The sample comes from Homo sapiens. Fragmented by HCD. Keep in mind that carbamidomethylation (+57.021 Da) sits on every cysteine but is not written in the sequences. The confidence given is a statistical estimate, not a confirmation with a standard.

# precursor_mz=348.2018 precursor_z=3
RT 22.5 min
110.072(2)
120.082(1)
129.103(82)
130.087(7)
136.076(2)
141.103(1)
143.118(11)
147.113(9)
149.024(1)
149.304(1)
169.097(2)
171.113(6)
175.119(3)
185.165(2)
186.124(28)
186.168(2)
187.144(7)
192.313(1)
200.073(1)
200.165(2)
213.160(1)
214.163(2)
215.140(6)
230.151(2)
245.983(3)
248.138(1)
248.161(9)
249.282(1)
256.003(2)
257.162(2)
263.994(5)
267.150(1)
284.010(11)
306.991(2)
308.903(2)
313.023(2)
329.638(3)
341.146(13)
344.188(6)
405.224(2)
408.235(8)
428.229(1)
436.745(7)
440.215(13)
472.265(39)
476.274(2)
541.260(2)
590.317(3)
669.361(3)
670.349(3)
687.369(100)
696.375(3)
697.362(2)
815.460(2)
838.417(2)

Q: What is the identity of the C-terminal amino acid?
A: Lysine [K].

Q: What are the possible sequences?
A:
1. VAGKPNEVTK 99%

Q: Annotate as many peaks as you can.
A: 687.37 y6, 129.10 y1-H2O, 472.27 y9 2+, 186.12 int. GK, 440.22 int. PNEV, 341.15 int. PNE, 143.12 a2, 248.16 y2, 147.11 y1, 408.24 y7 2+, 130.09 y1-NH3, 436.75 y8 2+, 344.19 y6 2+, 171.11 b2, 590.32 y5, 696.38 b7, 669.36 y6-H2O, 670.35 y6-NH3, 257.16 int. AGK, 541.26 int. PNEVT, 230.15 y2-H2O, 476.27 y4, 815.46 y7, 428.23 y8-NH3 2+

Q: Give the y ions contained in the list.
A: y1, y2, y4, y5, y6, y7, y8 and y9.